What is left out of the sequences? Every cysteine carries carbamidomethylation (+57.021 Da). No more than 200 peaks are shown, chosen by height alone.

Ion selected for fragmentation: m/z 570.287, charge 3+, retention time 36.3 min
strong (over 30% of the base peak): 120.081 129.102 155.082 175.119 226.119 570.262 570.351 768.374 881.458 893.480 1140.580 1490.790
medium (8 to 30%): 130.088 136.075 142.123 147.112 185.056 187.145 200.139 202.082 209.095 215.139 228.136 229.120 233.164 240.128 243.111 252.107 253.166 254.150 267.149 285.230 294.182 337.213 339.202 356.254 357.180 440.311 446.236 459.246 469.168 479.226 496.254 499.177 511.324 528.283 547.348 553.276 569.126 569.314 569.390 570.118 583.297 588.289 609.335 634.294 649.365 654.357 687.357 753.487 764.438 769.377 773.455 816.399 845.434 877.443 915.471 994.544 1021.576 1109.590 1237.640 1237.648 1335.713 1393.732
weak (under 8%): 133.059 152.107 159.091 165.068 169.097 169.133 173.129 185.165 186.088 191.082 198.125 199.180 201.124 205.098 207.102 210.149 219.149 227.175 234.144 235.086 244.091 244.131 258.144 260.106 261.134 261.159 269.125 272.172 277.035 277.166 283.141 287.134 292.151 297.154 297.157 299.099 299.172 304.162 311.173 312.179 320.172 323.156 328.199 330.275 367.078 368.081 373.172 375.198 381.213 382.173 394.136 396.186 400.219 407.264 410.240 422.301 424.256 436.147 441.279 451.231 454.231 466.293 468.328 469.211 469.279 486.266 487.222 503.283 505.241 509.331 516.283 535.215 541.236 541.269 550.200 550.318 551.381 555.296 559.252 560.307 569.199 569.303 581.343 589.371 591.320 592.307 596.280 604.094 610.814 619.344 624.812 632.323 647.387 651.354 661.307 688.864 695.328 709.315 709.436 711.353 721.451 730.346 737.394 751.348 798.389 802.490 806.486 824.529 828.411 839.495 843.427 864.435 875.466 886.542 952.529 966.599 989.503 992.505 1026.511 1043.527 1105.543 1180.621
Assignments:
ion	m/z
y1+	175.119
y3+	459.246
y4+	588.289
y5+	687.357
y6+	816.399
y7+	915.471
y8+	1043.527
y9+	1140.580
y12+	1393.732
b2+	202.082
y6-H2O+	798.389
b2-NH3+	185.056
b3-NH3+	299.099
int(PGV)	254.150
int(NPG)	269.125
int(VPQV)	424.256
int(PQVE)	454.231
imm. F	120.081
Sequences that fit:
1. SNNPGVPQVEVEFHR: high, 99%
Formula: C74H113N23O24
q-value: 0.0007
From protein: HMG box domain-containing protein (LOC112283313, A0A2K1LAR3)
Location: 131-145
Neutral mass: 1707.839 Da
Order not shown by the fragments: S1-N2, P4-V6, F13-H14

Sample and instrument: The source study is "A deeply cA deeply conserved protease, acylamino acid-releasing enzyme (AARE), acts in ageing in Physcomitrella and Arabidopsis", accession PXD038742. Sample details: organism: Physcomitrella patens. The sample was digested using trypsin. Which instrument? Q Exactive.